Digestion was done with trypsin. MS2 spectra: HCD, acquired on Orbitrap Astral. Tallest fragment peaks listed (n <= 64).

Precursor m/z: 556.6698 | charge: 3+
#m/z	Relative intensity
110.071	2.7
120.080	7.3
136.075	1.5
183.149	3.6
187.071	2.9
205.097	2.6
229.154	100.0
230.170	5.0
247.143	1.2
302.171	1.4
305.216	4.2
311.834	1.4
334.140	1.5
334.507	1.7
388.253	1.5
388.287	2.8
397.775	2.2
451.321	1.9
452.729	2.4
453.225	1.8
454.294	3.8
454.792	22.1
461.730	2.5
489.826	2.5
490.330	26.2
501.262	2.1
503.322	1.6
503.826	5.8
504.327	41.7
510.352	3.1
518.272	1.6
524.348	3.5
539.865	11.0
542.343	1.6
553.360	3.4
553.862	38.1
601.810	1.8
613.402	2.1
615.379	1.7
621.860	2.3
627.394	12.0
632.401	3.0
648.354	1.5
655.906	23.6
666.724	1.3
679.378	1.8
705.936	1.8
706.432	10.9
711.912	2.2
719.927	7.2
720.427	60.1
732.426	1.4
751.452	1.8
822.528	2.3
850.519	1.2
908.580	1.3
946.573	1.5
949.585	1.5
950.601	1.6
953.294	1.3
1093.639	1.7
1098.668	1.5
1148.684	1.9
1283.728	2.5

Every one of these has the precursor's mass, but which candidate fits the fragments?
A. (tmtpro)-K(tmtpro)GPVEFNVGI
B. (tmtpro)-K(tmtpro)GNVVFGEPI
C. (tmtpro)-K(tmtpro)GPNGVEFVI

(tmtpro)-K(tmtpro)GNVVFGEPI, labeled B. The b and y ion matches total 1 for A, 9 for B and 2 for C.

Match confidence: 0.99
Annotated peaks: {"229.154": "y2", "720.427": "b8^2+", "504.327": "b4^2+", "553.862": "b5^2+", "655.906": "b7^2+", "454.792": "b3^2+", "627.394": "b6^2+", "120.080": "Imm-F", "305.216": "whole tag", "187.071": "internal-GE", "205.097": "internal-FG", "711.912": "b8-NH3^2+", "397.775": "b2^2+", "334.140": "internal-FGE", "908.580": "b3", "247.143": "internal-VF"}